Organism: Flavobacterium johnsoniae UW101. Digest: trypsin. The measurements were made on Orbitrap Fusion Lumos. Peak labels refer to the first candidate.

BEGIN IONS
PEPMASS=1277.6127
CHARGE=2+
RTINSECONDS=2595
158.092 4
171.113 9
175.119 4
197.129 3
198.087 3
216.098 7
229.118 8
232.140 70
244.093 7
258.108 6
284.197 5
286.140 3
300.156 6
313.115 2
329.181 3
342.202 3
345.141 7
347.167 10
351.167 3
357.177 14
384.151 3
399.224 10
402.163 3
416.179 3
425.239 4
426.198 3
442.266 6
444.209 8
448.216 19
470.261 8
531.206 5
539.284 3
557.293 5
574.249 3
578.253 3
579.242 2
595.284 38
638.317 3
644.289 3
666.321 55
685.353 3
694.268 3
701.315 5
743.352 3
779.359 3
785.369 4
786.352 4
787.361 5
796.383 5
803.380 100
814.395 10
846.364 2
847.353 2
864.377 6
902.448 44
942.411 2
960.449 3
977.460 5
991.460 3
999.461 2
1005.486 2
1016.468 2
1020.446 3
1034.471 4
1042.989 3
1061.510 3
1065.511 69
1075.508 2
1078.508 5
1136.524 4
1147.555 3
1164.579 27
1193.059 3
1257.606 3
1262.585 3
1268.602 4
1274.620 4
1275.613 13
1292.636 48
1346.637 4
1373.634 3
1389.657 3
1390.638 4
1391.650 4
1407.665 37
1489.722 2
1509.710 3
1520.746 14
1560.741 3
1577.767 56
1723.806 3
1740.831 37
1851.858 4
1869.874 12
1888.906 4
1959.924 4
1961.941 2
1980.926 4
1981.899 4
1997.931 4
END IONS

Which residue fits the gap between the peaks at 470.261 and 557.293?
Gap 87.032: serine (S), residue mass 87.032.

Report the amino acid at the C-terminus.
R = arginine.

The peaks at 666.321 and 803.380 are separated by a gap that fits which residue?
The step is 137.059; histidine (H) has residue mass 137.059 and matches it.

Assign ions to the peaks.
y1 +R	175.119
y2 +G	232.140
y3 +D	347.167
y4 +T	448.216
y5 +F	595.284
y6 +A	666.321
y7 +H	803.380
y8 +V	902.448
y9 +Y	1065.511
y10 +V	1164.579
y11 +Q	1292.636
y12 +D	1407.665
y13 +L	1520.746
y14 +G	1577.767
y15 +Y	1740.831
y16 +E	1869.874
y17 +Q	1997.931
y17++	999.461
y18++ +S	1042.989
y19++ +A	1078.508
b2 +GL	171.113
b3 +I	284.197
b4 +D	399.224
b5 +A	470.261
b6 +S	557.293
b7 +Q	685.353
b8 +E	814.395
b9 +Y	977.460
b10 +G	1034.471
b11 +L	1147.555
b12 +D	1262.585
b13 +Q	1390.638
b14 +V	1489.722
b17 +YVH	1888.906
y1-NH3	158.092
y5-NH3	578.253
y7-H2O	785.369
y7-NH3	786.352
y11-H2O	1274.620
y11-NH3	1275.613
y12-H2O	1389.657
y14-NH3	1560.741
y15-NH3	1723.806
y16-H2O	1851.858
y17-NH3	1980.926
b6-H2O	539.284
b8-H2O	796.383
b10-H2O	1016.468
b13-NH3	1373.634
a5	442.266
precursor-H2O++	1268.602
SQ-H2O internal	198.087
SQ internal	216.098
ID internal	229.118
DQ internal	244.093
QE internal	258.108
GLD internal	286.140
IDA internal	300.156
LID internal	342.202
SQE internal	345.141
LDQ internal	357.177
DASQ internal	402.163
ASQE internal	416.179
b13 M+1	1391.650

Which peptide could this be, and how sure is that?
GLIDASQEYGLDQVYVHAFTDGR - 99%

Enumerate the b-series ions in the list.
b2, b3, b4, b5, b6, b7, b8, b9, b10, b11, b12, b13, b14 and b17.

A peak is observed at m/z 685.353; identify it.
The peak at m/z 685.353 is b7: the first 7 residues (GLIDASQ), charge 1+.